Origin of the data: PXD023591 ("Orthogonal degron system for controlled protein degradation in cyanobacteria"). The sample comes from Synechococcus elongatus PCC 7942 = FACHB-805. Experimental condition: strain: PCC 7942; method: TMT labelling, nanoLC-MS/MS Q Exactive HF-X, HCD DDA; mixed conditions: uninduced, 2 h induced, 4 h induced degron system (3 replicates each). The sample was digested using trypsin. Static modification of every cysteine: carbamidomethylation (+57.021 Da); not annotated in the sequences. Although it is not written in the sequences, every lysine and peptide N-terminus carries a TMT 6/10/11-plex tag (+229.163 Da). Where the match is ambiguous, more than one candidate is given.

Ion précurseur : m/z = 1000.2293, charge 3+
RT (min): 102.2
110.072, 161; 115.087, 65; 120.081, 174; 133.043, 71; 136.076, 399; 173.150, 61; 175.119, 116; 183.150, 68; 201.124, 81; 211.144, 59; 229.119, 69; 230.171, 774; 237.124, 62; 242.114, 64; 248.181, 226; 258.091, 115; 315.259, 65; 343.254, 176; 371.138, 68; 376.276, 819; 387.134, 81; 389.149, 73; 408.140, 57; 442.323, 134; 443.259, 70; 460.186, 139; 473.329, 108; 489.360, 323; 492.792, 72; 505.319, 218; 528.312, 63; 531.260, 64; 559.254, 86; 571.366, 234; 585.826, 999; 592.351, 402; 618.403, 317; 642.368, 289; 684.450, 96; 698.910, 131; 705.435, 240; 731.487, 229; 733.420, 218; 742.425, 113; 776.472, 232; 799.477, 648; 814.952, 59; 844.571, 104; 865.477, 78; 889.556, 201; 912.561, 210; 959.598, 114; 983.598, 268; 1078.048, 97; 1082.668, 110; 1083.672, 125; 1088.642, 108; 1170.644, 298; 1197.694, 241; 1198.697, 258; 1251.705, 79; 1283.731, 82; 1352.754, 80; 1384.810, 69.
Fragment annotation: 136.076 is imm. Y, 201.124 is int. LS, 229.119 is int. DL, 230.171 is whole tag, 376.276 is y1, 408.140 is int. YED, 443.259 is b6++, 489.360 is y2, 492.792 is b7++, 528.312 is b8++, 585.826 is b9++, 618.403 is y3, 642.368 is b10++, 698.910 is b11++, 731.487 is y4, 733.420 is b12-H2O++, 742.425 is b12++, 814.952 is b13-H2O++, 844.571 is y5, 865.477 is b14-H2O++, 959.598 is y6, 1078.048 is b17++, 1088.642 is y7, 1170.644 is b9, 1251.705 is y8, 1283.731 is b10, 1352.754 is y9
Assignment: RAQVNSVADLLSYTYEDLLEIK, 99%
Modified residues: only the fixed ones | Theoretical neutral mass: 2997.6428 Da | Precursor error: +7.7 ppm | Intensity explained: 51% | Cleavages seen: 16 of 21 | Protein: DNA-directed RNA polymerase subunit alpha (rpoA, Q31L30) | Order taken from the database: R1-S6
Probable co-eluting peptide: LVEIDIAVDPCEGTNLCAYGQPGSM[Oxidation]AVLAISEK/4 at m/z 999.51, with 442.323 is b2, 505.319 is y2, 571.366 is b3, 592.351 is y3, 684.450 is b4, 705.435 is y4, 776.472 is y5, 799.477 is b5, 889.556 is y6, 912.561 is b6, 983.598 is b7, 1082.668 is b8, 1197.694 is b9